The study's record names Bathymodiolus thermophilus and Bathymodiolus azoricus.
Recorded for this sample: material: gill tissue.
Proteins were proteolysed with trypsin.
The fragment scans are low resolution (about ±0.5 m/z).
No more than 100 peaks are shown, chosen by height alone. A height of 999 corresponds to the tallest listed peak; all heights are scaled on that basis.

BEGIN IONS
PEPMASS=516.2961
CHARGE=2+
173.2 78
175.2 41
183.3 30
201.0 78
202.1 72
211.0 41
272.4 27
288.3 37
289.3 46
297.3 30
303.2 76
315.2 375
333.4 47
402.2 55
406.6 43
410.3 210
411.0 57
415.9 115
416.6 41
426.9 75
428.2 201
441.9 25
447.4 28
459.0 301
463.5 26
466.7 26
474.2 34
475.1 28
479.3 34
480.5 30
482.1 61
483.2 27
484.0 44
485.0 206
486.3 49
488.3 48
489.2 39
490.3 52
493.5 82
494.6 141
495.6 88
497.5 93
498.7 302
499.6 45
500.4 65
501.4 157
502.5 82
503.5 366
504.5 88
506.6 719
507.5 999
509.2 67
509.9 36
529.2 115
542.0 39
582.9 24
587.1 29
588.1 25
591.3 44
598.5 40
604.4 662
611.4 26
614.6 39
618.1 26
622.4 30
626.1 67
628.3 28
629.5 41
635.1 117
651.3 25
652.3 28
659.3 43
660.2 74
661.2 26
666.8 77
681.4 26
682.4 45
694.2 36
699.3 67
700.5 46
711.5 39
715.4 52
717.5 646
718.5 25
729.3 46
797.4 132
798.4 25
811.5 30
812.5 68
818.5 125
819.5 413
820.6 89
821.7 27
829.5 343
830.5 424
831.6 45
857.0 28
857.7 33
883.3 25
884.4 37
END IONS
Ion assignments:
- y1 +R, 175.2
- y2 +Q, 303.2
- y4 +SL, 503.5
- y5 +T, 604.4
- y6 +L, 717.5
- y7 +L, 830.5
- y7 2+, 415.9
- b3 +NSL, 315.2
- b4 +L, 428.2
- b5 +T, 529.2
- b8 +SLQ, 857.7
- y7-H2O, 812.5
- b3-H2O, 297.3
- b4-H2O, 410.3
- b7-H2O, 711.5
- precursor-H2O 2+, 507.5
- y4 iso1, 504.5
- y6 iso1, 718.5
- y7 iso1, 831.6
Best hit: NSLLTSLQR
Reliability: 99%
Formula: C43H78N14O15 | Monoisotopic mass: 1030.5771 Da | Explained intensity: 43% | Bond coverage: 6 of 8 | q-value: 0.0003 | Neutral mass: 1030.578 Da | Stretches of unproven order: N1-S2, S6-L7